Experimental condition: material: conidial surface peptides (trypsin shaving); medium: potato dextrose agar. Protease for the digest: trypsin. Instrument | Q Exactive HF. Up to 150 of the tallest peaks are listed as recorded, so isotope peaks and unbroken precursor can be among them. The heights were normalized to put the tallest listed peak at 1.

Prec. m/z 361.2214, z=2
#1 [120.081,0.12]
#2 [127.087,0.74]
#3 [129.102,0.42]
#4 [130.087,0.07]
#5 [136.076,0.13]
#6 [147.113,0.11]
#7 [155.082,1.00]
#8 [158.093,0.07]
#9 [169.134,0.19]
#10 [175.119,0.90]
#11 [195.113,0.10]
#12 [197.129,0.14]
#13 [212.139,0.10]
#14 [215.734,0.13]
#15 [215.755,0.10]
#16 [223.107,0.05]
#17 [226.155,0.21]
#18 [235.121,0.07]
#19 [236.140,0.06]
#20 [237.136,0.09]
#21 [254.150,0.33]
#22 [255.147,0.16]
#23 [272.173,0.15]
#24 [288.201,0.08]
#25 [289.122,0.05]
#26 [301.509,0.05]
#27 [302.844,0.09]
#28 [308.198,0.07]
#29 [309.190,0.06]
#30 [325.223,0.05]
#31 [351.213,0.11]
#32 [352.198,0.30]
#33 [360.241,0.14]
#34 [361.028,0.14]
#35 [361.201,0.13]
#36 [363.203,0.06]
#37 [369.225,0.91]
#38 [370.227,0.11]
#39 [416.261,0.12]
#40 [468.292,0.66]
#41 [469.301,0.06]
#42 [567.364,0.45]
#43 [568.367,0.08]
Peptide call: GPVVPPR
Reliability: high
Modified residues: none
Molecular formula: C33H56N10O8
Error: -0.0 ppm
Intensity explained: 73%
Cleavages seen: 5 of 6
Residues whose order the peaks leave open: G1-P2
Peak labels:
- a2, 127.087
- b2, 155.082
- y1-NH3, 158.093
- internal-PV-CO, 169.134
- y1, 175.119
- internal-PP, 195.113
- internal-PV, 197.129
- a3, 226.155
- b3-H2O, 236.140
- b3, 254.150
- y2-NH3, 255.147
- y2, 272.173
- y3-H2O, 351.213
- y3-NH3, 352.198
- y3, 369.225
- y3 13C, 370.227
- y4, 468.292
- y5, 567.364
- y5 13C, 568.367